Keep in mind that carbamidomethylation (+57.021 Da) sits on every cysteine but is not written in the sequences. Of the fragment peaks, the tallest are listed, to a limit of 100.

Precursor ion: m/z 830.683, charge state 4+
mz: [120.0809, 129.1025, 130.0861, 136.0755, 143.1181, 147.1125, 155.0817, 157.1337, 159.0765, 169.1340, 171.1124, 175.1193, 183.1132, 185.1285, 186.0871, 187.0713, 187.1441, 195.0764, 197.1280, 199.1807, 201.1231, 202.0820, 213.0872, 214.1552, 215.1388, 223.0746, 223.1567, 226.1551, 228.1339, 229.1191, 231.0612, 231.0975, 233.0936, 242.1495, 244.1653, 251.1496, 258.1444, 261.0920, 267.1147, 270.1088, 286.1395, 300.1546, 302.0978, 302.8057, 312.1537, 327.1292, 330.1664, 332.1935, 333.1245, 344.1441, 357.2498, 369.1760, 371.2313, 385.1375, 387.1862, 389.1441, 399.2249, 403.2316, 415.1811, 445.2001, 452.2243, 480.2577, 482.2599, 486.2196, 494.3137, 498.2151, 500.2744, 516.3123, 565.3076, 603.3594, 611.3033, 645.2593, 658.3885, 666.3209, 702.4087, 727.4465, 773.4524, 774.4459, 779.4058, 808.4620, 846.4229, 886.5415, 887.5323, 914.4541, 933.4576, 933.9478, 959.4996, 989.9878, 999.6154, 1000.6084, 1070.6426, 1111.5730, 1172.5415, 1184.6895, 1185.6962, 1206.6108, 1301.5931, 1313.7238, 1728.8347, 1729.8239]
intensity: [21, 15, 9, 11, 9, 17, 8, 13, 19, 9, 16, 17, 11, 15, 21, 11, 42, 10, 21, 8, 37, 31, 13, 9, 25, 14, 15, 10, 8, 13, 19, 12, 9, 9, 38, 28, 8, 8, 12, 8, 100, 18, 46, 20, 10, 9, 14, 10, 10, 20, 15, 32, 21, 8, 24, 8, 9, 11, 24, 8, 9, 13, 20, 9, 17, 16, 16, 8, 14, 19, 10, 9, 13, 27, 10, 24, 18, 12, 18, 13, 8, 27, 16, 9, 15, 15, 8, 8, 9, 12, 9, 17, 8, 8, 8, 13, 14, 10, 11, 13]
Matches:
1) IGDITLDDALAPGEYRPLTEEEINSIHLPK	0.90
Formula: C147H235N37O50 | Calculated monoisotopic mass: 3318.6984 Da | Cleavages seen: 11 of 29 | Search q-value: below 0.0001 | Source protein: Pseudouridine synthase (rsuA, B4ET95) | Position in protein: 205-234 | Protein's organism: Proteus mirabilis
Peak labels:
* 286.1395 = b3
* 302.0978 = int DDA
* 244.1653 = y2
* 387.1862 = int GDIT
* 415.1811 = int LDDA
* 371.2313 = a4
* 344.1441 = int LDD
* 482.2599 = b5-H2O
* 300.1546 = int DAL
* 147.1125 = y1
* 1111.5730 = y19^2
* 494.3137 = y4
* 500.2744 = b5
* 171.1124 = b2
* 357.2498 = y3
* 129.1025 = y1-H2O
* 330.1664 = int DIT
* 808.4620 = y7
* 136.0755 = Imm-Y
* 226.1551 = y2-H2O
* 312.1537 = int DIT-H2O
* 486.2196 = int EEIN
* 143.1181 = a2
* 452.2243 = int NSIH
* 399.2249 = b4
* 914.4541 = b9
* 130.0861 = y1-NH3
* 258.1444 = a3

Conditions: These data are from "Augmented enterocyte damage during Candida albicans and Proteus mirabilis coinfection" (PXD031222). Species in the dataset: Candida albicans and Proteus mirabilis HI4320. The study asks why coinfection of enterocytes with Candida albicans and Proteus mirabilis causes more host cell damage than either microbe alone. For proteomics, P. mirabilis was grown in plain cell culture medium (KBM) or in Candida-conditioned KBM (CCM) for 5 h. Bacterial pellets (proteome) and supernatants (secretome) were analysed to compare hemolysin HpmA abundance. Sample conditions: strain: HI4320; medium: KBM cell culture medium; treatment: none (unconditioned medium); time: 5 h. Enzymatic digestion was performed using trypsin. Instrument of acquisition: Q Exactive HF.